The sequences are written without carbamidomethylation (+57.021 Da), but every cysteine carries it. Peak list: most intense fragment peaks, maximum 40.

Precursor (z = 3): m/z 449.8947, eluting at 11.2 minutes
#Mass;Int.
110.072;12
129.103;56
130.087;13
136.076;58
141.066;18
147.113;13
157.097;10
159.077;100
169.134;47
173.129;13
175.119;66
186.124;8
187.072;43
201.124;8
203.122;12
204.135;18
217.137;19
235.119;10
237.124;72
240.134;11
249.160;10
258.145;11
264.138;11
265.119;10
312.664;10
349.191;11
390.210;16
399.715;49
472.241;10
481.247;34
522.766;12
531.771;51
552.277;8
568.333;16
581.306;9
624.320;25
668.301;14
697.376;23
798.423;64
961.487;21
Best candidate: LMVDGDRNKDGK
Confidence: 0.90
Modifications: none | Theoretical neutral mass: 1346.6612 Da | Error: +0.8 ppm | Cleavages seen: 3 of 11 | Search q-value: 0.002 | Taxon: Mus musculus | Precursor neutral mass: 1346.662 Da | Order not shown by the fragments: L1-M2, V3-D10
What each peak is:
147.113  y1+
204.135  y2+
552.277  y10++
129.103  y1-H2O+
130.087  y1-NH3+
186.124  y2-H2O+
217.137  a2+

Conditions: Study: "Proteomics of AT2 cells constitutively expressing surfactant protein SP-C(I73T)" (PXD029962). The sample material stems from Mus musculus. Conditions of this sample: strain: C57BL/6J; material: isolated lung alveolar type 2 cells; genotype: Sftpc I73T knock-in (I73T/CreERT). The digestion used trypsin. For these measurements the instrument was Q Exactive HF and fragmentation was done by HCD.